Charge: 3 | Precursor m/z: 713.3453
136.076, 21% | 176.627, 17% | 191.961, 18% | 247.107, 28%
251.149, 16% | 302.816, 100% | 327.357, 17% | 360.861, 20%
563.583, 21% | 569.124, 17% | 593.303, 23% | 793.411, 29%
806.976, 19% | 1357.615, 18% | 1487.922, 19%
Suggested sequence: (pyro)-QYEPMSVAQQSLSLFAAER (prob. 60%)
Fragment ions:
136.076: Imm-Y
247.107: a2
593.303: y5
793.411: y7

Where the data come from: Organisms in this study: Candida albicans and Proteus mirabilis HI4320. Experimental condition: strain: HI4320; medium: KBM cell culture medium; treatment: none (unconditioned medium); time: 5 h. enzyme=trypsin. Analysis was carried out on Q Exactive HF.